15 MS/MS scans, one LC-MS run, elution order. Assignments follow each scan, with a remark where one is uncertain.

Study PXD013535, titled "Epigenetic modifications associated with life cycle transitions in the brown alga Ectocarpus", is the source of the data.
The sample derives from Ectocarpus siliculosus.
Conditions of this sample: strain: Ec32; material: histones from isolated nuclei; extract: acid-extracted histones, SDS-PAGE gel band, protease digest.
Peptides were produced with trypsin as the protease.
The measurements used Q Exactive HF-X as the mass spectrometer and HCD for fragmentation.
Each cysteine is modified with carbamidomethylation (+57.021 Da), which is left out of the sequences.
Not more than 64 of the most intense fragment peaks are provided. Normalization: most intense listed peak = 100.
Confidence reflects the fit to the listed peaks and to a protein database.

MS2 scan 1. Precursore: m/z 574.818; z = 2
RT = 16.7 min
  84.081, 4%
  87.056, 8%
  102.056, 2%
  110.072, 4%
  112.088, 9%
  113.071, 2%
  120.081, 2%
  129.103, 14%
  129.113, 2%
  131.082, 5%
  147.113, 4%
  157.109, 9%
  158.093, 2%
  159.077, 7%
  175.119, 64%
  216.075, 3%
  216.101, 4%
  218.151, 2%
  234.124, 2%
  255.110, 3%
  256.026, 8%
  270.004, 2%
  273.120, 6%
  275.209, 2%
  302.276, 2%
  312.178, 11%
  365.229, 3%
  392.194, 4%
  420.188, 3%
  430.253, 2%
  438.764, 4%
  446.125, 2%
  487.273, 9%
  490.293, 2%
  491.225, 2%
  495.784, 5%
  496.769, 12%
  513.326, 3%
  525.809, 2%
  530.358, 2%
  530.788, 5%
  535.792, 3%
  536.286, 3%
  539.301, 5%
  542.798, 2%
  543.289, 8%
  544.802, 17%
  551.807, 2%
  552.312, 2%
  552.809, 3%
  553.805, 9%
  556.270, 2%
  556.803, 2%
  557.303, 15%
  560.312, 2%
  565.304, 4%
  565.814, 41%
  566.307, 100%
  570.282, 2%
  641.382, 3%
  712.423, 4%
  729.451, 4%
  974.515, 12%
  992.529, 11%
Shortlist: {"ASNFAQGKR[+14.0157]R": 0.55, "ASNFAQGK[+14.0157]RR": 0.45}
The site of the modification is ambiguous.
Annotation for the first candidate: 84.081 imm. K-NH3, 87.056 imm. N, 112.088 imm. R-NH3, 120.081 imm. F, 129.113 imm. R, 131.082 a2, 157.109 y1-H2O, 158.093 y1-NH3, 159.077 b2, 175.119 y1, 255.110 b3-H2O, 273.120 b3, 365.229 y6++, 392.194 a4, 420.188 b4, 430.253 y7-NH3++, 438.764 y7++, 487.273 y8-NH3++, 491.225 b5, 495.784 y8++, 513.326 y4-NH3, 530.358 y4, 530.788 y9-NH3++, 539.301 y9++, 565.814 prec-H2O++, 566.307 prec-NH3++, 641.382 y5-NH3, 712.423 y6-NH3, 729.451 y6, 974.515 b9

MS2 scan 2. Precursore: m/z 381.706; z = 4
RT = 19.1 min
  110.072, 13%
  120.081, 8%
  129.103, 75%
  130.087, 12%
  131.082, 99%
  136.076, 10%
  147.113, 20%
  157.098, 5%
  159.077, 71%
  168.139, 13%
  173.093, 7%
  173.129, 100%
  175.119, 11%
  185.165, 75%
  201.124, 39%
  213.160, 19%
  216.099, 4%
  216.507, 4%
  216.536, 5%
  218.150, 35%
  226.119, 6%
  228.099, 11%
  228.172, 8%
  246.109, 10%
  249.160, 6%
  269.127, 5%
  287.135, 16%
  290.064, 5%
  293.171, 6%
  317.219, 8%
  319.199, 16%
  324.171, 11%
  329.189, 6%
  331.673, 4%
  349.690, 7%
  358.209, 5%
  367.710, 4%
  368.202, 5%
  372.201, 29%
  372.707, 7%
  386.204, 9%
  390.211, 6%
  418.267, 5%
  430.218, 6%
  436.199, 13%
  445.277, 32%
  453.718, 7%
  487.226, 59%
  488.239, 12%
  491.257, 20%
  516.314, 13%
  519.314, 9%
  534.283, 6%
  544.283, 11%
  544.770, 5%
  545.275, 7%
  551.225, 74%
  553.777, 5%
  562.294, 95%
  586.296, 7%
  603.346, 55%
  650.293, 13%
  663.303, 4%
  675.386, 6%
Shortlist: {"M[+15.9949]KHTTPHGVTVTAK": 0.90}
Matched intensity: 19%; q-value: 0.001
Annotation: 110.072 imm. H, 129.103 y1-H2O, 130.087 y1-NH3, 147.113 y1, 201.124 y2-NH3, 218.150 y2, 319.199 y3, 418.267 y4, 453.718 b8++, 519.314 y5, 544.770 b10-H2O++, 553.777 b10++

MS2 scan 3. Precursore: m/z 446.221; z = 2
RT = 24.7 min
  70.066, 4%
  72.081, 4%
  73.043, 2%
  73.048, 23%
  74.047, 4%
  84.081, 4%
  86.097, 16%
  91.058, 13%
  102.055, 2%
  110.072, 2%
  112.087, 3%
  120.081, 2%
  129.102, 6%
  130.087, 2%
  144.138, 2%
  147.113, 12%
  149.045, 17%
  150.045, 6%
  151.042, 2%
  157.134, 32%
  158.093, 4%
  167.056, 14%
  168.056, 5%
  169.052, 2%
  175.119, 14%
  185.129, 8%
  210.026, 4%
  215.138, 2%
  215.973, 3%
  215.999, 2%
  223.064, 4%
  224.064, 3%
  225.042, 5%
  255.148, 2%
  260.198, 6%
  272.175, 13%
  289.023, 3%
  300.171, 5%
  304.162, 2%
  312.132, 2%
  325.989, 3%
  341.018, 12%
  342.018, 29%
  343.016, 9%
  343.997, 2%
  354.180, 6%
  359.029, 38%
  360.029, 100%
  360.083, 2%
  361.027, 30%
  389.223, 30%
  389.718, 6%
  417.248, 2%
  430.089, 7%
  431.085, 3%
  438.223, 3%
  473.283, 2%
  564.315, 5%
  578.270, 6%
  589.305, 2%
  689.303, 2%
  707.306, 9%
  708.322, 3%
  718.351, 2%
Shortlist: {"AIESMNAR": 0.90}
Matched intensity: 17%; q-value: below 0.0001
Annotation: 86.097 imm. L/I, 102.055 imm. E, 112.087 imm. R-NH3, 157.134 a2, 158.093 y1-NH3, 175.119 y1, 185.129 b2, 578.270 y5, 689.303 y6-H2O, 707.306 y6

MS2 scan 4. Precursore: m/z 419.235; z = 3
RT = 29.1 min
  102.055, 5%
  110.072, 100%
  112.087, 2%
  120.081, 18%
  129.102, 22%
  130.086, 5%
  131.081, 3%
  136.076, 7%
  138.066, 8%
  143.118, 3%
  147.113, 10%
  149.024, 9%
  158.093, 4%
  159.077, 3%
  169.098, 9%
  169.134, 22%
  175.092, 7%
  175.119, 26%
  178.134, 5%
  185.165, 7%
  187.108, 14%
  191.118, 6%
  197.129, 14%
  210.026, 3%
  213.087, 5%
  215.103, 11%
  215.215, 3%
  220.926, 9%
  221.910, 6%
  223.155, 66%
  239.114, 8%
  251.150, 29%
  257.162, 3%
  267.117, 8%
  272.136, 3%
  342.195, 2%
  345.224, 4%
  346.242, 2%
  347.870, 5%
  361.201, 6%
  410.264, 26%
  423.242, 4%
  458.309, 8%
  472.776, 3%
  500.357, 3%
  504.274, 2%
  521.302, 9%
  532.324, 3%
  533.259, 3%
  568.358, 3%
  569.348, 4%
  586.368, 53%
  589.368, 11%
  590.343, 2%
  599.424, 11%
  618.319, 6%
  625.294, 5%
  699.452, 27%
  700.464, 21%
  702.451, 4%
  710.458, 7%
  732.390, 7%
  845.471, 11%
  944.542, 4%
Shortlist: {"VDPVLEQEAKK": 0.90}
Matched intensity: 16%; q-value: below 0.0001
Annotation: 102.055 imm. E, 129.102 y1-H2O, 130.086 y1-NH3, 147.113 y1, 187.108 a2, 215.103 b2, 346.242 y3, 347.870 y9+++, 423.242 y7++, 472.776 y8++, 521.302 y9++, 732.390 y6, 845.471 y7, 944.542 y8
Apparently also in the isolation window: HIQLAVR (2+, m/z 418.76): 175.119 y1, 251.150 b2, 345.224 y3, 458.309 y4, 586.368 y5, 699.452 y6

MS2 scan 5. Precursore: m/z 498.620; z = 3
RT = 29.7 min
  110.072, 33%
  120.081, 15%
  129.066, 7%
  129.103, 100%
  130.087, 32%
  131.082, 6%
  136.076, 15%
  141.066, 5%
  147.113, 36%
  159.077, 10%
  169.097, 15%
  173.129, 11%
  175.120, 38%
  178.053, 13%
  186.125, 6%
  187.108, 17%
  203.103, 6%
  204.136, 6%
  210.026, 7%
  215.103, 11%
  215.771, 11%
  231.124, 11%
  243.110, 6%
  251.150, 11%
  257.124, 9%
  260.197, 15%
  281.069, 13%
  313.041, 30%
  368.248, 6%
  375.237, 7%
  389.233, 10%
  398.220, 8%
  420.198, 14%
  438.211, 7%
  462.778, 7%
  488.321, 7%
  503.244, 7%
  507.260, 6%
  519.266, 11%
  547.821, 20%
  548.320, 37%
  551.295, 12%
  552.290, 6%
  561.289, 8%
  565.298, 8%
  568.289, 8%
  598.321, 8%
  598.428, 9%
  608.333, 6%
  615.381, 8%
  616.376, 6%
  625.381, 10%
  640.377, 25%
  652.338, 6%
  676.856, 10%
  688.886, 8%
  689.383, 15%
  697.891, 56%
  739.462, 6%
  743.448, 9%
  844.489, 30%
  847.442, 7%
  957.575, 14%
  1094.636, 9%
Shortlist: {"VDGKHITQNQLLK": 0.99}
Matched intensity: 51%; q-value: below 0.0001
Annotation: 110.072 imm. H, 129.103 y1-H2O, 130.087 y1-NH3, 147.113 y1, 187.108 a2, 215.103 b2, 260.197 y2, 438.211 int(DGKH), 519.266 b5-H2O, 547.821 y9++, 552.290 b10-H2O++, 561.289 b10++, 615.381 y5, 640.377 y11++, 688.886 y12-H2O++, 689.383 y12-NH3++, 697.891 y12++, 743.448 y6, 844.489 y7, 957.575 y8, 1094.636 y9

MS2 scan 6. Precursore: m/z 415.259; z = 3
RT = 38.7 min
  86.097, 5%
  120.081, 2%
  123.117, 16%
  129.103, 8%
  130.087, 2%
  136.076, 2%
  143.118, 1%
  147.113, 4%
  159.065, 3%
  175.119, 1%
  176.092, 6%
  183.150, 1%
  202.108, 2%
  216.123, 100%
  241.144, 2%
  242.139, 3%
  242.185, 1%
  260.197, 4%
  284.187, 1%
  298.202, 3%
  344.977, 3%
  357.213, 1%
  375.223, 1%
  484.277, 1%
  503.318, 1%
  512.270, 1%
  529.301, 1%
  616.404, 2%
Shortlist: {"KATDLVLKDLK": 0.90}
Matched intensity: 18%; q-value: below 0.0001
Annotation: 86.097 imm. L/I, 129.103 y1-H2O, 130.087 y1-NH3, 147.113 y1, 242.185 y2-H2O, 260.197 y2, 357.213 y3-H2O, 375.223 y3, 484.277 b9-NH3++, 503.318 y4, 512.270 b5-NH3, 529.301 b5, 616.404 y5

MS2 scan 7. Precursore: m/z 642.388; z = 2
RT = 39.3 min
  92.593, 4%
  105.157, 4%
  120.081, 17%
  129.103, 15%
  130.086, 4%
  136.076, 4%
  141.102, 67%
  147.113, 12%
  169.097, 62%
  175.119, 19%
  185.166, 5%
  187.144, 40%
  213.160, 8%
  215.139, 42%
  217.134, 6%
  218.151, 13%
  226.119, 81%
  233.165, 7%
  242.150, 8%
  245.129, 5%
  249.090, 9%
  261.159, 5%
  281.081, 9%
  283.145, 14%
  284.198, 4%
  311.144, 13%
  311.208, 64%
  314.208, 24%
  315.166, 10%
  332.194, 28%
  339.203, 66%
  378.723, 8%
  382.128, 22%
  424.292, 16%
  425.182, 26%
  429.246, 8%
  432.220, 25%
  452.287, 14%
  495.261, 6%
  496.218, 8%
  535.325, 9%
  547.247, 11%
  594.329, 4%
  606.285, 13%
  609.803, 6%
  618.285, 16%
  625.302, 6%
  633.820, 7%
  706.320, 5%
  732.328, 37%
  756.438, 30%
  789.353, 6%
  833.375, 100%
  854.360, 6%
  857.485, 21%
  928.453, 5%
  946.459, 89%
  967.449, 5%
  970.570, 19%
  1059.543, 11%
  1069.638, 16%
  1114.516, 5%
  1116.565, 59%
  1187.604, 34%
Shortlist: {"TIVLTPEQVKR": 0.99}
Matched intensity: 18%; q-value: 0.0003
Annotation: 175.119 y1, 187.144 a2, 215.139 b2, 314.208 b3, 378.723 y6++, 429.246 y7++, 535.325 y9++, 756.438 y6, 857.485 y7, 970.570 y8, 1069.638 y9

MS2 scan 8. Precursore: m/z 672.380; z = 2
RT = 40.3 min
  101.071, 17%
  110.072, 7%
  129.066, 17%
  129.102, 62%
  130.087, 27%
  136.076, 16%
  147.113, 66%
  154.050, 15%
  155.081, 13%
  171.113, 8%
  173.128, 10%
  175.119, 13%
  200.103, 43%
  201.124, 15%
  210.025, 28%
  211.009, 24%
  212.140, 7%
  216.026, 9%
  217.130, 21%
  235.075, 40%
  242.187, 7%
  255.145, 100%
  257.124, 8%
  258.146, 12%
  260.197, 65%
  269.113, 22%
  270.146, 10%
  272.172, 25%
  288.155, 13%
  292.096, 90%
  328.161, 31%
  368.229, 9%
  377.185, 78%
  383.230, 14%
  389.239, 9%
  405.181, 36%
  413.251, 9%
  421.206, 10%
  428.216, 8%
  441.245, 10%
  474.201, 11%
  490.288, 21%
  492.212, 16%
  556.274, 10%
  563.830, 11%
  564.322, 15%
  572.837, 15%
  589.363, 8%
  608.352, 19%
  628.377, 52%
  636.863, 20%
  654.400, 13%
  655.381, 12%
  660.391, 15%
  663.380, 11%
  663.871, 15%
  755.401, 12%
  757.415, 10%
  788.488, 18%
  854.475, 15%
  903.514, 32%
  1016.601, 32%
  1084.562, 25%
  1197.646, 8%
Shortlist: {"AGAQLDKAVTELK": 0.99}
Matched intensity: 50%; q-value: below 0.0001
Annotation: 101.071 a2, 129.066 b2, 129.102 y1-H2O, 130.087 y1-NH3, 147.113 y1, 171.113 int(AV), 173.128 int(VT-CO), 200.103 b3, 201.124 int(VT), 242.187 y2-H2O, 257.124 int(GAQ), 260.197 y2, 328.161 b4, 389.239 y3, 413.251 a5, 428.216 int(AQLD), 441.245 b5, 490.288 y4, 556.274 b6, 563.830 y10-H2O++, 564.322 y10-NH3++, 572.837 y10++, 589.363 y5, 608.352 y11++, 636.863 y12++, 660.391 y6, 663.380 prec-H2O++, 663.871 prec-NH3++, 755.401 b8, 788.488 y7, 854.475 b9, 903.514 y8, 1016.601 y9, 1084.562 b11, 1197.646 b12

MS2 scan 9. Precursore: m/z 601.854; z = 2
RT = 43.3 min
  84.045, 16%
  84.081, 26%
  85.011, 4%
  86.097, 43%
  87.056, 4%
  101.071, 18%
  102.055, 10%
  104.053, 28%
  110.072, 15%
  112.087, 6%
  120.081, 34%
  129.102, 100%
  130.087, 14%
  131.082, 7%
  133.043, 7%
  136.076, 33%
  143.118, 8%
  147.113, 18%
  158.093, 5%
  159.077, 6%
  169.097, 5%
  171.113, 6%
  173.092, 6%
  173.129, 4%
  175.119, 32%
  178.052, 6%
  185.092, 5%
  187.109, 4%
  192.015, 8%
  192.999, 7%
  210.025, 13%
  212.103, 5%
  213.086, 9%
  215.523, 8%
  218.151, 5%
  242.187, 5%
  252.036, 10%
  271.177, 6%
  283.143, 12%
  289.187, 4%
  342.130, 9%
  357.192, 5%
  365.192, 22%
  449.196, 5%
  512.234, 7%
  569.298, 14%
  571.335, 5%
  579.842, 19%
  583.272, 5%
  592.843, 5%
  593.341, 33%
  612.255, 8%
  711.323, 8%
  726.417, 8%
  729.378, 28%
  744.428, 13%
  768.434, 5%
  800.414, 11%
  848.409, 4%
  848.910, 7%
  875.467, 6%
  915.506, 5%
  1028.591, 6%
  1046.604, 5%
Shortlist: {"RATPQTLFLR": 0.90}
Matched intensity: 27%; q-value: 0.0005
Annotation: 84.045 imm. Q-NH3, 86.097 imm. L/I, 101.071 imm. Q, 112.087 imm. R-NH3, 120.081 imm. F, 158.093 y1-NH3, 175.119 y1, 271.177 y2-NH3, 593.341 prec-NH3++, 768.434 b7, 915.506 b8, 1028.591 b9, 1046.604 y9
Apparently also in the isolation window: ATVKGLSSMQAPEDVAAK (3+, m/z 601.65): 147.113 y1, 173.092 b2, 218.151 y2, 289.187 y3, 729.378 y7, 744.428 b8, 800.414 y8, 875.467 b9

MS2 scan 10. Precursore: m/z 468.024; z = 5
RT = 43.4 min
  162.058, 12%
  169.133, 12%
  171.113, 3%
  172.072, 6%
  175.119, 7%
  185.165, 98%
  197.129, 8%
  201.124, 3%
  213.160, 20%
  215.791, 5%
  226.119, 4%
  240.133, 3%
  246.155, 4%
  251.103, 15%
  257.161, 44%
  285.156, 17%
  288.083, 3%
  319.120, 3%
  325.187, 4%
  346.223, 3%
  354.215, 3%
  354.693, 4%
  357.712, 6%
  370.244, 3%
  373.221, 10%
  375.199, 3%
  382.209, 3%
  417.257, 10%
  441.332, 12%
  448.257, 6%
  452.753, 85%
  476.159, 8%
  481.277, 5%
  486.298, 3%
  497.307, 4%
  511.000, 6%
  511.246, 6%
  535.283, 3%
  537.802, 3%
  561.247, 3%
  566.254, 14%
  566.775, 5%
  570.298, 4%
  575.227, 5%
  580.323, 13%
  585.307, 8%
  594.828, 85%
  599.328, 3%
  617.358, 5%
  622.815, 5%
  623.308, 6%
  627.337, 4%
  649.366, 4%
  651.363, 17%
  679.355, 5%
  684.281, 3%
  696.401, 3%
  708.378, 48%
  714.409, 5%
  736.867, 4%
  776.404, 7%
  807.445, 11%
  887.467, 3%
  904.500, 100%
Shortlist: {"DYQDDKVDIIHRYNADEAR": 0.90}
Matched intensity: 5%; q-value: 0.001
Annotation: 175.119 y1, 246.155 y2, 251.103 a2, 375.199 y3, 622.815 y10++, 679.355 y11++, 736.867 y12++
Apparently also in the isolation window: VIGGGLPVGAYGGRK (3+, m/z 467.61): 213.160 b2, 417.257 y4, 497.307 b6, 580.323 y5, 651.363 y6, 708.378 y7, 807.445 y8, 904.500 y9

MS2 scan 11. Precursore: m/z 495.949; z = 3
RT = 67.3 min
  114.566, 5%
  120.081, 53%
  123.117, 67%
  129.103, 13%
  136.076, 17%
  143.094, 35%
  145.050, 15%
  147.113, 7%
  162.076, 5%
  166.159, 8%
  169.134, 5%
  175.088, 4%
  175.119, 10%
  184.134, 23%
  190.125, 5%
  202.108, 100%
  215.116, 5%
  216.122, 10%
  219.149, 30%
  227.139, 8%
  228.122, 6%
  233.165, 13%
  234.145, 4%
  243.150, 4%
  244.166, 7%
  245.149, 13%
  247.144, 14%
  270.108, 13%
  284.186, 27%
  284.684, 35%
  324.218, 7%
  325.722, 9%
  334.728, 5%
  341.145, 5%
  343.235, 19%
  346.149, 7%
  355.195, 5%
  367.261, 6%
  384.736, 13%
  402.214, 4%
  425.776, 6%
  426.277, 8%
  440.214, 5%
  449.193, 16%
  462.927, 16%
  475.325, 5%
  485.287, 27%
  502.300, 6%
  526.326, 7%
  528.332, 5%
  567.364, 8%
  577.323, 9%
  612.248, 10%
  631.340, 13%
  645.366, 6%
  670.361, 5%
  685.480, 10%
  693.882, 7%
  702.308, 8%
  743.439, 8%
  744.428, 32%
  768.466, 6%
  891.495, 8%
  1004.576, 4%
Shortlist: {"VPGDIGFDPLKLSK": 0.90}
Matched intensity: 16%; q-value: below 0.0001
Annotation: 120.081 imm. F, 129.103 y1-H2O, 147.113 y1, 169.134 a2, 234.145 y2, 343.235 y6++, 462.927 y13+++, 475.325 y4, 645.366 y12++, 670.361 b13++, 693.882 y13++, 1004.576 y9

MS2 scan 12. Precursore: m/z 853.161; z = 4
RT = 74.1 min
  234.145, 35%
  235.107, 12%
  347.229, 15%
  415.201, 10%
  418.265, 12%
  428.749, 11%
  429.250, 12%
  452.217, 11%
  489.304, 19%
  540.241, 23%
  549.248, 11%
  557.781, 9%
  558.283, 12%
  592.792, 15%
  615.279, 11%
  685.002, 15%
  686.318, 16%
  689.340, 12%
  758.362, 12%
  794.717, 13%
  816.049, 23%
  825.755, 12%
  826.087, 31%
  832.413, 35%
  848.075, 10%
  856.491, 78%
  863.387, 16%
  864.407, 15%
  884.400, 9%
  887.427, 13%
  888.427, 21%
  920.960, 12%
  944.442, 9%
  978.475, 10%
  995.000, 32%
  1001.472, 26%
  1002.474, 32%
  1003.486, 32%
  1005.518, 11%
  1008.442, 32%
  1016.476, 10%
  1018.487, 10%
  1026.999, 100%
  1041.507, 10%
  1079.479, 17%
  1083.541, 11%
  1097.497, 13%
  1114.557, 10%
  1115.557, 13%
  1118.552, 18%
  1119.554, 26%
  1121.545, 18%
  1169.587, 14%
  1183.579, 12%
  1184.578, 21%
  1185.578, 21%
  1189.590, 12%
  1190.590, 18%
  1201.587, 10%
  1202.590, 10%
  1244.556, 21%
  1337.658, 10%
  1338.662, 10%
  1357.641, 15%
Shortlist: {"M[+15.9949]R[+14.0157]VTQGCFSFLPDLSDDQIKQQVAYAM[+15.9949]SK": 0.90}
Matched intensity: 33%; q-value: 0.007
Annotation: 234.145 y2, 452.217 y4, 540.241 b9-H2O++, 549.248 b9++, 615.279 y5, 685.002 y18+++, 686.318 y6, 863.387 b7, 920.960 y16++, 978.475 y17++, 995.000 y18-CH4SO++, 1018.487 y18-NH3++, 1026.999 y18++, 1041.507 y9, 1079.479 b9-H2O, 1083.541 y19++, 1097.497 b9, 1244.556 b10, 1357.641 b11

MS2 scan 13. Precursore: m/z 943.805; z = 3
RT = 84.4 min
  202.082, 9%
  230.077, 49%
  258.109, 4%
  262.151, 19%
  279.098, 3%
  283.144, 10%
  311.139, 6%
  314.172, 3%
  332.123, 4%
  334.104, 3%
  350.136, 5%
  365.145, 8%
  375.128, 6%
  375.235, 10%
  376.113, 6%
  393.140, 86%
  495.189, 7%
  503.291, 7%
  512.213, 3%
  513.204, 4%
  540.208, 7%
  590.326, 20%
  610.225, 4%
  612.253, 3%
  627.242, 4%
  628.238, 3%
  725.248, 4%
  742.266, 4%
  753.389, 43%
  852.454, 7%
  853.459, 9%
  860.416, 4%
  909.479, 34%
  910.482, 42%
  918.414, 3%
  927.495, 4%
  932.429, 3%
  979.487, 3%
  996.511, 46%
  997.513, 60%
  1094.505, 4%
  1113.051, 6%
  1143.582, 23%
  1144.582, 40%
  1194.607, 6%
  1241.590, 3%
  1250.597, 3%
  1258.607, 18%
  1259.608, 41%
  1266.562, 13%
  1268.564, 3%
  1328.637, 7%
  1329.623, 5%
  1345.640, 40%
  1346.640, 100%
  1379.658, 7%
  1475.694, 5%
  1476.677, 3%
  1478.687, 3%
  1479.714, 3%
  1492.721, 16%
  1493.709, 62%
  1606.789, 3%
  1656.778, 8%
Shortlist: {"LAEQYSDAVFVKVIGDSTNDASQLMK": 0.90}
Matched intensity: 7%; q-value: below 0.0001
Annotation: 314.172 b3, 853.459 y16++, 1094.505 y10, 1113.051 y21++, 1194.607 y22++, 1258.607 y23++, 1266.562 y12, 1379.658 y13, 1478.687 y14, 1606.789 y15
Apparently also in the isolation window: NDYFSDFSGVYSQISR (2+, m/z 942.92): 230.077 b2, 262.151 y2, 375.235 y3, 393.140 b3, 503.291 y4, 540.208 b4, 590.326 y5, 627.242 b5, 742.266 b6, 753.389 y6, 852.454 y7, 909.479 y8, 996.511 y9, 1143.582 y10, 1345.640 y12

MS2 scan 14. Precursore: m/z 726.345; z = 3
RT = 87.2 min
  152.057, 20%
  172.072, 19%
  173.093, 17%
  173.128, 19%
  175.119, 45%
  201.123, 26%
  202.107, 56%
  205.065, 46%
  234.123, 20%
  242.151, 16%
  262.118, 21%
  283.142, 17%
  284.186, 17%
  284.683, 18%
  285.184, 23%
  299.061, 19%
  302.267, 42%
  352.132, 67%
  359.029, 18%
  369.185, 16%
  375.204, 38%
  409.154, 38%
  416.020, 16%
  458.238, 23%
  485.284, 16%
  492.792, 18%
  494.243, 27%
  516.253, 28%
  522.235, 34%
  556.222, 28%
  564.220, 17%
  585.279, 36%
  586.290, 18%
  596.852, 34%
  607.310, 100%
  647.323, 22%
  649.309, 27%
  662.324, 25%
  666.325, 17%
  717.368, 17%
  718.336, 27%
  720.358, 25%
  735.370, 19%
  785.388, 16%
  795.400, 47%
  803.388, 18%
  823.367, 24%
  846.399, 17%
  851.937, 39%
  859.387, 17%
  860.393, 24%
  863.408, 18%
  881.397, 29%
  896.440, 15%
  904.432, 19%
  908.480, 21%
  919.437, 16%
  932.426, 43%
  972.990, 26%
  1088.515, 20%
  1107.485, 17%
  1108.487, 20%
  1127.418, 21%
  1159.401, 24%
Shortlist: {"NFLQYLAGYDEQQPDTFK": 0.90}
Matched intensity: 18%; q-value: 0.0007
Annotation: 234.123 a2, 262.118 b2, 375.204 b3, 607.310 y5, 666.325 b5, 718.336 y6-NH3, 735.370 y6, 846.399 y7-NH3, 1107.485 y9, 1108.487 y9 isotope

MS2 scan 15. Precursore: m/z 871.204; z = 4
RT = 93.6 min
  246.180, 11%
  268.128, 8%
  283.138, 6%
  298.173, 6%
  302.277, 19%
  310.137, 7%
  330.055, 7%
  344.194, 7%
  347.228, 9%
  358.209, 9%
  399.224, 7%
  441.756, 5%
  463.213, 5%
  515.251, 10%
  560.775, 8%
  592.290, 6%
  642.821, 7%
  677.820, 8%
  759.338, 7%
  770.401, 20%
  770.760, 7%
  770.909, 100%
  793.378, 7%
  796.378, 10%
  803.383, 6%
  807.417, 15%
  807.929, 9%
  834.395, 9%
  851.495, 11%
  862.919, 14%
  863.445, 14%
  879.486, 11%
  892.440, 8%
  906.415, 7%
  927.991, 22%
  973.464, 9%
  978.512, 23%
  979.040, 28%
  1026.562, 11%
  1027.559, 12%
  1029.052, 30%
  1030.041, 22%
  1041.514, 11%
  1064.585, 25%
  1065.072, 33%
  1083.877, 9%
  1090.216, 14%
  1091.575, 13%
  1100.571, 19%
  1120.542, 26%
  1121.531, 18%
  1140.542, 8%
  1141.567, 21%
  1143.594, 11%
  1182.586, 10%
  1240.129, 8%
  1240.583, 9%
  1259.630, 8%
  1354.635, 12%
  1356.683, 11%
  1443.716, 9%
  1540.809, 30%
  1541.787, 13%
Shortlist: {"LTFTEKDGIDYAATTIQSNYERIPFLFTVK": 0.90}
Matched intensity: 29%; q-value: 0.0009
Annotation: 246.180 y2, 344.194 b3-H2O, 347.228 y3, 358.209 int(IPF), 463.213 int(IDYA), 560.775 b10++, 592.290 b5, 677.820 b12++, 807.417 y13++, 851.495 y7, 892.440 b8, 927.991 y15++, 978.512 y16++, 1029.052 y17++, 1064.585 y18++, 1091.575 y19-NH3++, 1120.542 b10, 1259.630 b22++, 1354.635 b12